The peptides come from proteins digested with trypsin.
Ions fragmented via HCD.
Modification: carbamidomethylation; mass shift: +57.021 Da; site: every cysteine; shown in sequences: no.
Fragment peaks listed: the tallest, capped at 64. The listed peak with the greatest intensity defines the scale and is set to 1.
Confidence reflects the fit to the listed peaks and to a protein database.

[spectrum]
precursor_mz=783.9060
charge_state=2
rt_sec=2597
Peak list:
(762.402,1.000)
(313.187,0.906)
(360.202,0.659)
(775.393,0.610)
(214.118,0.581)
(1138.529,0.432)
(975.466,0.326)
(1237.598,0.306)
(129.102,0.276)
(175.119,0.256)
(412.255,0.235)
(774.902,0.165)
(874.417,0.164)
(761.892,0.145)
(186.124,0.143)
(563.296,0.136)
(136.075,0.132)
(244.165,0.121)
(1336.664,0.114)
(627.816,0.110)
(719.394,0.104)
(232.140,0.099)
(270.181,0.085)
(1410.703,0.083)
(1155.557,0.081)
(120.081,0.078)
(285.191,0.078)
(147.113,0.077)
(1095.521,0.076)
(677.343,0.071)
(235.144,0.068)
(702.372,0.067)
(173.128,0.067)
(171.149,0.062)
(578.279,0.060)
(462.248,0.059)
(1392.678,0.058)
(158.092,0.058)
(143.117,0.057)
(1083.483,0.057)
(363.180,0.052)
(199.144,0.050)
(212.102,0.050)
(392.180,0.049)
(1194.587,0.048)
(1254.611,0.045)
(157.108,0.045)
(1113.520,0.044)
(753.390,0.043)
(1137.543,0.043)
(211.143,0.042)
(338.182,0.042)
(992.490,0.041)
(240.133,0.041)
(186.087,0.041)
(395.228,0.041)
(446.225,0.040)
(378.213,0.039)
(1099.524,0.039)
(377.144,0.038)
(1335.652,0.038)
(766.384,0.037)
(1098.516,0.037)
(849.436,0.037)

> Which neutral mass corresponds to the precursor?
Subtract 1.00728 from the m/z and multiply the result by 2: 1565.797 Da.

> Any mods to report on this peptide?
Yes: carbamylation on the N-terminus.

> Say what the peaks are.
136.075 imm(Y)
157.108 y1-H2O
158.092 y1-NH3
171.149 int. VV-CO
175.119 y1
186.124 a2
199.144 int. VV
214.118 b2
232.140 y2
285.191 a3
313.187 b3
363.180 y3
412.255 b4
446.225 y8++
462.248 y4
563.296 y5
578.279 y10++
627.816 y11++
677.343 y12++
702.372 y6-NH3
719.394 y6
774.902 parent-H2O++
775.393 parent-NH3++
874.417 y8-NH3
975.466 y9-NH3
992.490 y9
1137.543 y10-H2O
1138.529 y10-NH3
1155.557 y10
1237.598 y11-NH3
1254.611 y11
1335.652 b12
1336.664 y12-NH3
1392.678 b13

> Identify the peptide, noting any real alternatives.
[+43.0058]-GIVVYTGDRTVMGR (0.99)

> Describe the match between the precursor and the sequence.
Calculation gives m/z 783.9065, hence an error of -0.6 ppm.